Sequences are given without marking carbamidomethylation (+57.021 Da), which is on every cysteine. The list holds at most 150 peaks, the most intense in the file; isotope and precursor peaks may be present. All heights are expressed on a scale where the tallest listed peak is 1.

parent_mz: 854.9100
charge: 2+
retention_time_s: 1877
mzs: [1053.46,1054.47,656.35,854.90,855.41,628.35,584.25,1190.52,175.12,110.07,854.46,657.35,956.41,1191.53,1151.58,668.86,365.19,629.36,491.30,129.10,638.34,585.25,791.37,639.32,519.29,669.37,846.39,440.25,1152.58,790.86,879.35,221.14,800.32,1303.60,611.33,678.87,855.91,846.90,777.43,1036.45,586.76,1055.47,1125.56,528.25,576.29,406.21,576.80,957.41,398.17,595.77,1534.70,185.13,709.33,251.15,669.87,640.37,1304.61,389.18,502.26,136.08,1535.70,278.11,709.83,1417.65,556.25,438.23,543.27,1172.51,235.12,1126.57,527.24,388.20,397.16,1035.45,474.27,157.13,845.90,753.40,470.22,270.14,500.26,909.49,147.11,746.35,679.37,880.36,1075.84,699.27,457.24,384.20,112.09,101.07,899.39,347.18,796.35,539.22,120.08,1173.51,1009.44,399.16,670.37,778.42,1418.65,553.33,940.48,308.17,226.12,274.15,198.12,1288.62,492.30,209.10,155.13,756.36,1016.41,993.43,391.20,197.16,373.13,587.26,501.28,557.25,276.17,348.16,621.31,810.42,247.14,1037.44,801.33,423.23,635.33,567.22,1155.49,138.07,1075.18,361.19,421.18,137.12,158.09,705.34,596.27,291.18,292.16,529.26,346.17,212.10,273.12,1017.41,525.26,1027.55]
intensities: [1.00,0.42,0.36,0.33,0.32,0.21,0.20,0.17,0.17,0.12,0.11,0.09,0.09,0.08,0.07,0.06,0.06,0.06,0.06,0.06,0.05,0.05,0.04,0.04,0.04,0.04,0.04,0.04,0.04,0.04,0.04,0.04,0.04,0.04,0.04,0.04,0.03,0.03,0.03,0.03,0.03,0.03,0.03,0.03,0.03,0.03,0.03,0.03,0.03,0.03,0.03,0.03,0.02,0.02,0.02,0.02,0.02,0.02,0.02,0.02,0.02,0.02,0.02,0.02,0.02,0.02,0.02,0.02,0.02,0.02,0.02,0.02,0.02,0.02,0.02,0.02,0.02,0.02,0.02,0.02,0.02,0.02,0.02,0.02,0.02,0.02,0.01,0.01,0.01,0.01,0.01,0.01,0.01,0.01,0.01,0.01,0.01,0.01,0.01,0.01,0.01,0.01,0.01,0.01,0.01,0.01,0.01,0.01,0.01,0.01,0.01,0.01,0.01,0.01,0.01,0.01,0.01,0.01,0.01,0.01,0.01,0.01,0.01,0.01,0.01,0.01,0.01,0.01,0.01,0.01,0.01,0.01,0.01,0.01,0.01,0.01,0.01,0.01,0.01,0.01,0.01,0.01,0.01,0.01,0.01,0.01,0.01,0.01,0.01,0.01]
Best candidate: KYNLHPGVTDYMDR, 99%
PTMs: none
Elemental formula: C75H113N21O23S
Precursor mass error: +0.9 ppm
Share of listed intensity explained: 78%
Cleavages seen: 12 of 13
Protein: Mesoderm induction early response protein 1 (MIER1, Q8N108)
Residues: 349-362
Precursor neutral mass: 1707.805 Da
Order not shown by the fragments: M12-D13
Fragment annotation: y9 = 1053.46 | y9 13C = 1054.47 | b5 = 656.35 | parent²⁺ = 854.90 | parent²⁺ 13C = 855.41 | a5 = 628.35 | y4 = 584.25 | y10 = 1190.52 | y1 = 175.12 | imm(H) = 110.07 | b5 13C = 657.35 | y8 = 956.41 | y10 13C = 1191.53 | internal-NLH = 365.19 | a5 13C = 629.36 | a4 = 491.30 | b5-H2O = 638.34 | y4 13C = 585.25 | b5-NH3 = 639.32 | b4 = 519.29 | parent-NH3²⁺ = 846.39 | y13²⁺ = 790.86 | y6 = 800.32 | y11 = 1303.60 | parent²⁺ 13C2 = 855.91 | parent-NH3²⁺ 13C = 846.90 | y9-NH3 = 1036.45 | y10-H2O²⁺ = 586.76 | y9 13C2 = 1055.47 | b10 = 1125.56 | internal-YNLH = 528.25 | b3 = 406.21 | y8 13C = 957.41 | y10²⁺ = 595.77 | b13 = 1534.70 | y12²⁺ = 709.33 | internal-LH = 251.15 | y11 13C = 1304.61 | b3-NH3 = 389.18 | b4-NH3 = 502.26 | imm(Y) = 136.08 | b13 13C = 1535.70 | internal-YN = 278.11 | y12²⁺ 13C = 709.83 | y12 = 1417.65 | y10-H2O = 1172.51 | internal-HP = 235.12 | b10 13C = 1126.57 | y9²⁺ = 527.24 | b3-H2O = 388.20 | y9-H2O = 1035.45 | parent-H2O²⁺ = 845.90 | b6 = 753.40 | internal-PGVTD = 470.22 | b8 = 909.49 | y5 = 699.27 | imm(R-NH3) = 112.09 | y7 = 899.39 | y10-H2O 13C = 1173.51 | y12 13C = 1418.65 | b2-H2O = 274.15 | b11 = 1288.62 | a4 13C = 492.30 | internal-YNL = 391.20 | y10-H2O²⁺ 13C = 587.26 | b4-H2O = 501.28 | b7 = 810.42 | y6 13C = 801.33 | y4-NH3 = 567.22 | y3 = 421.18 | y1-NH3 = 158.09 | y10²⁺ 13C = 596.27 | b2 = 292.16 | internal-YNLH 13C = 529.26 | y2-NH3 = 273.12

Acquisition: The biological material was derived from Homo sapiens. The sample: strain: HEK293; material: cells; extract: total proteome; method: SILAC labelling; fraction: 01. The protease here was trypsin. Fragmentation = HCD.